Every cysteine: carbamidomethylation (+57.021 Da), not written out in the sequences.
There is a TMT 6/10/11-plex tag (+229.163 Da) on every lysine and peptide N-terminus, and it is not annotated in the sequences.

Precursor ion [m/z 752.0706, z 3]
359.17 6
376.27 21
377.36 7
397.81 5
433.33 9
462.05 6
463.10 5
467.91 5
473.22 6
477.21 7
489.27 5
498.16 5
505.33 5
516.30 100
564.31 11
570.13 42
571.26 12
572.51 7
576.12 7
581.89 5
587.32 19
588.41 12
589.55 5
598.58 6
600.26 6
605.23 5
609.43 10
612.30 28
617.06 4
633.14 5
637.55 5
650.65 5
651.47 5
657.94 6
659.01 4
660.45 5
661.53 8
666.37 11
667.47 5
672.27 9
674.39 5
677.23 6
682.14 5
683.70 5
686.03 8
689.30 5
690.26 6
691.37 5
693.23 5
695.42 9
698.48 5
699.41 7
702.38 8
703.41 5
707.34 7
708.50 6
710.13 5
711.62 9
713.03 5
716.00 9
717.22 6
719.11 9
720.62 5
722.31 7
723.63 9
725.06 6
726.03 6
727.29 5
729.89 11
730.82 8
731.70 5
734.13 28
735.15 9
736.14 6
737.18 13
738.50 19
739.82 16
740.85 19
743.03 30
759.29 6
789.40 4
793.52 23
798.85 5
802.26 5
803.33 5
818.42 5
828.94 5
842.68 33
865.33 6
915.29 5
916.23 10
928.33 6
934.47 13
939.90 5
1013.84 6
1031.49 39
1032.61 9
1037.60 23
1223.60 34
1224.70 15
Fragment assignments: y7(2+) = 516.30 | y7 = 1031.49 | b10 = 1223.60 | b10(2+) = 612.30 | b9 = 1037.60 | y1 = 376.27 | b10 isotope = 1224.70 | y6 = 934.47 | y3 = 564.31 | b4 = 666.37 | y8(2+) = 609.43 | y7 isotope = 1032.61 | y10(2+) or a5 = 695.42 | b7(2+) = 433.33 | y1 isotope = 377.36 | y2 = 477.21 | b1 = 359.17 | b4 isotope = 667.47
Best hit: EPPLGAAGDWPPCLSTK
Conf.: secure, 99%
Mods: only the fixed ones | Chemical formula: C96[13C]8H162N22[15N]2O29S | Calculated monoisotopic mass: 2253.1869 Da | Share of listed intensity explained: 34% | Bond coverage: 9 of 16 | Protein's organism: Homo sapiens | Residues the ladder does not order: P2-L4, G5-A7, G8-D9, P12-L14

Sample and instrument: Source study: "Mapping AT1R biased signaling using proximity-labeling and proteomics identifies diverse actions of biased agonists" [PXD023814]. The material is from Homo sapiens. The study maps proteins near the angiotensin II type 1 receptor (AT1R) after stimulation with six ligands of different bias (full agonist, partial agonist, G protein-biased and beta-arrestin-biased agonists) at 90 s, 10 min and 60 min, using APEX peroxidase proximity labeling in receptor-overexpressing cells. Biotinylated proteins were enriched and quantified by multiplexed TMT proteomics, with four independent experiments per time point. Recorded for this sample: material: cells (streptavidin-enriched proximity-labeled proteins); genotype: doxycycline-inducible AT1R-APEX overexpression; extract: biotin-streptavidin enrichment; method: TMT multiplexed labeling, Orbitrap. Digestion enzyme: trypsin. Note that fragmentation was by CID. Expect fragment mass errors of up to 0.5 m/z.